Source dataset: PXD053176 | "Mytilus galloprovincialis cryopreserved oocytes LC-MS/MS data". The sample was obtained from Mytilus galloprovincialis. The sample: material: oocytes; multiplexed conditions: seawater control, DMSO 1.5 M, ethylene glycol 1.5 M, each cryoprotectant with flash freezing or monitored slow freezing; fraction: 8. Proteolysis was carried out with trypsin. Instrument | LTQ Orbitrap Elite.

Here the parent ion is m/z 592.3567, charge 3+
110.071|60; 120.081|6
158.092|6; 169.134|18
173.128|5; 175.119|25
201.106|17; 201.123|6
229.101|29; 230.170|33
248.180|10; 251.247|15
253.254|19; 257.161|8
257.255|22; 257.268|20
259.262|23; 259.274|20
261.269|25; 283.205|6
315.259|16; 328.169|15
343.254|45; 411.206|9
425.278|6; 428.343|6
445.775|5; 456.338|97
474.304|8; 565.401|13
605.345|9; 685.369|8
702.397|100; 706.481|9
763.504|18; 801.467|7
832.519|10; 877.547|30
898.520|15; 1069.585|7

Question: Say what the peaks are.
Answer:
175.119: y1 +R
474.304: y4 +VTV
605.345: y5 +M
702.397: y6 +P
801.467: y7 +V
898.520: y8 +P
1069.585: y10 +GN
343.254: b1 +[TMT6plex]-I
456.338: b2 +I
706.481: b4 +HL
763.504: b5 +G
877.547: b6 +N
158.092: y1-NH3
257.161: y2-NH3
685.369: y6-NH3
315.259: a1
428.343: a2
565.401: a3
173.128: VT-CO internal
201.106: PM-CO internal
201.123: VT internal
229.101: PM internal
328.169: VPM internal
110.071: immonium H
230.170: tag ion

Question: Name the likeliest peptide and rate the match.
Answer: [TMT6plex]-IIHLGNPVPMVTVR [99%]

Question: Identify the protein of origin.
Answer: Phosphatidylinositol-4,5-bisphosphate 4-phosphatase (MGAL_10B043326, A0A8B6FTZ2), residues 123 to 136.

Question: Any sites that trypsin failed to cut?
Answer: None present.